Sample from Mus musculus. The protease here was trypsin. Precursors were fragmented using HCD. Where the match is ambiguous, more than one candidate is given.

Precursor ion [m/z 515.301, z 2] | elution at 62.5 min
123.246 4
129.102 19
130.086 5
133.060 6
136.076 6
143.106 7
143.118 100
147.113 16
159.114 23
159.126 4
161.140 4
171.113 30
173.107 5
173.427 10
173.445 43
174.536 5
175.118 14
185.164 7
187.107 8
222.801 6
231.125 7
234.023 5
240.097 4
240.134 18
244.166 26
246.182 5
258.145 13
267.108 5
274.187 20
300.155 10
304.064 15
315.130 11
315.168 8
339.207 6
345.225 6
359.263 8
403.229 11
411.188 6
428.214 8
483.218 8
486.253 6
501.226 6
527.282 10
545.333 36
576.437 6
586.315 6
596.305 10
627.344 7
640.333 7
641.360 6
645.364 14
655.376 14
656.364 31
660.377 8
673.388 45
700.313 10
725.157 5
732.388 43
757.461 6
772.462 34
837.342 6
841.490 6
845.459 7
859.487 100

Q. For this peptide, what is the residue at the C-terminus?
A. Lysine, K.

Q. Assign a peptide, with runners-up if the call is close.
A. AVSVQGELVK
Probability: 0.99

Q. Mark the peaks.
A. y1 (147.113), y2 (246.182), y3 (359.263), y5 (545.333), y6 (673.388), y7 (772.462), y8 (859.487), b2 (171.113), b3 (258.145), y1-H2O (129.102), y1-NH3 (130.086), y6-H2O (655.376), y6-NH3 (656.364), b3-H2O (240.134), b4-H2O (339.207), a2 (143.118), internal-VS-CO (159.114), internal-VS (187.107), internal-GEL (300.155), internal-QGE (315.130), internal-SVQ (315.168), internal-QGEL (428.214)

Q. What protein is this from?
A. Dynein axonemal heavy chain 8 (Dnah8, Q91XQ0), residues 1420 to 1429.

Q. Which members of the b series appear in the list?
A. b2 and b3.